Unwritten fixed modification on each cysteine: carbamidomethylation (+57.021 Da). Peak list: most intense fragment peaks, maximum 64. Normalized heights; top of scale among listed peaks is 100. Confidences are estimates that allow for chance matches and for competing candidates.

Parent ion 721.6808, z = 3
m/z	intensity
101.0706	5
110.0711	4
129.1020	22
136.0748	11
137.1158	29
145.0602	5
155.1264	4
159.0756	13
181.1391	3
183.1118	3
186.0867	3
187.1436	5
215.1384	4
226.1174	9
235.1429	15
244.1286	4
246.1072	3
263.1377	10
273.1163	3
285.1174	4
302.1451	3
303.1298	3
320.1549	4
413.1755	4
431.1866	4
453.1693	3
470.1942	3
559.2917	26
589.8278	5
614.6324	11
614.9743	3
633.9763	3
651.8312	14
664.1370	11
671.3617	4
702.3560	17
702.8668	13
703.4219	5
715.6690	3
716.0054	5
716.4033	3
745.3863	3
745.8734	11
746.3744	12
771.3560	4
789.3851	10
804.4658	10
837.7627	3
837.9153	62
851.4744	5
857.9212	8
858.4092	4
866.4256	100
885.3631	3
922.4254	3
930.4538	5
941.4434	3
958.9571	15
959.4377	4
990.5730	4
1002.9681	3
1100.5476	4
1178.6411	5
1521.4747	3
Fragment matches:
* 559.2917 = y11++
* 651.8312 = y13++
* 702.3560 = y14++
* 745.8734 = y15++
* 789.3851 = y16++
* 837.9153 = y17++
* 866.4256 = y18++
* 930.4538 = y19++
* 958.9571 = y20++
* 159.0756 = b2
* 246.1072 = b3
* 303.1298 = b4
* 431.1866 = b5
* 1100.5476 = y11-NH3
* 285.1174 = b4-H2O
* 413.1755 = b5-H2O
* 470.1942 = b6-H2O
* 771.3560 = b17-H2O++
* 715.6690 = precursor-NH3+++
* 145.0602 = internal GS
* 186.0867 = internal GQ
* 226.1174 = internal QP
* 244.1286 = internal SGV
* 273.1163 = internal SGQ
* 101.0706 = imm Q
* 716.0054 = precursor-NH3+++ isotope
* 746.3744 = y15++ isotope
Ranked matches:
1) TGSGQGPSSTGQPGRGFQSGVGR as its M+1 isotope (90%)
Calculated mass: 2161.0261 Da
Share of listed intensity explained: 59%
Source protein: Protein AHNAK2 (AHNAK2, Q8IVF2)
Residues: 330-352

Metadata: Species sampled: Homo sapiens. The protease here was trypsin. Fragmented using HCD.